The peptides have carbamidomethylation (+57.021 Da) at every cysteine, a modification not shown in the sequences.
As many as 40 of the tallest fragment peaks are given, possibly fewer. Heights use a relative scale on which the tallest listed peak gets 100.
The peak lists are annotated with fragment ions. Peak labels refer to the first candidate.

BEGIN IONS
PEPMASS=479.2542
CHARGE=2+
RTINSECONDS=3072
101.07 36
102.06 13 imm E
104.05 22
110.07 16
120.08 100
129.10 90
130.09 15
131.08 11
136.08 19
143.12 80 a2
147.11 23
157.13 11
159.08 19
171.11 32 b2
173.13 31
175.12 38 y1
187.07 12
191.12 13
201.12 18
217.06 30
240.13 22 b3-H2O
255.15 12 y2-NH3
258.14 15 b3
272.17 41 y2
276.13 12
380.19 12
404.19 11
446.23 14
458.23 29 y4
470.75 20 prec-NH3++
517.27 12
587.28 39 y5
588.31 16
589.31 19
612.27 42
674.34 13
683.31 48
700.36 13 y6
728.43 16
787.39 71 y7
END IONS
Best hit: AVSLEGEPR [0.99]
Mods: none
Calculated monoisotopic mass: 956.4927 Da
Precursor error: +1.2 ppm
Matched intensity: 38%
Backbone bonds with an ion: 6 of 8
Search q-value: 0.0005
Residues whose order the peaks leave open: A1-V2, G6-E7

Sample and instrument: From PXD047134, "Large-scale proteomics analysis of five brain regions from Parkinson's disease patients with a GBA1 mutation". The sample analysed here came from Homo sapiens. The digestion used trypsin. MS instrument: Q Exactive HF | fragmentation: HCD.